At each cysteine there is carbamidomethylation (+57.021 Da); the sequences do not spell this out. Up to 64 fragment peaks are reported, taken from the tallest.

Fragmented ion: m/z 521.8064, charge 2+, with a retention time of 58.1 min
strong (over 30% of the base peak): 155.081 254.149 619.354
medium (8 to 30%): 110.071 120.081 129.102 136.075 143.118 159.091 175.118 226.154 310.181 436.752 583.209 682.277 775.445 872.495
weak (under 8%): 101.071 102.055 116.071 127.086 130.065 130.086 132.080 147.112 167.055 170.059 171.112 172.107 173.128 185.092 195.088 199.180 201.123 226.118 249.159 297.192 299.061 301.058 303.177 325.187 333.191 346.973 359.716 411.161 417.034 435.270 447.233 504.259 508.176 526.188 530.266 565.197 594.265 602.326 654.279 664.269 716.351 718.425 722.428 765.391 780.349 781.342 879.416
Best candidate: VAPGVPSIFR - very high
PTMs: none; Formula: C49H79N13O12; Calculated monoisotopic mass: 1041.5971 Da; Share of listed intensity explained: 62%; Backbone bonds with an ion: 6 of 9; Source protein: Hydrocephalus-inducing protein homolog (HYDIN, Q4G0P3); Protein's organism: Homo sapiens; Precursor neutral mass: 1041.598 Da; Residues whose order the peaks leave open: V1-A2, P6-S7, I8-F9
Fragment ions: 175.118 y1, 435.270 y3, 619.354 y5, 310.181 y5++, 718.425 y6, 359.716 y6++, 775.445 y7, 872.495 y8, 436.752 y8++, 171.112 b2, 325.187 b4, 602.326 y5-NH3, 143.118 a2, 297.192 a4, 127.086 PG-CO internal, 155.081 PG internal, 173.128 SI-CO internal, 185.092 PS internal, 201.123 SI internal, 226.118 APG internal, 254.149 PGV internal, 120.081 Imm-F

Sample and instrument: The analysed material came from Homo sapiens. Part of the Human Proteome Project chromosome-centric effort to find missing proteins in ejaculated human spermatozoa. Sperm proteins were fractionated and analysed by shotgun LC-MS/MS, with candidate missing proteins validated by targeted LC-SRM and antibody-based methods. Sample details: material: ejaculated spermatozoa. Proteins were digested with trypsin. The fragmentation method was HCD.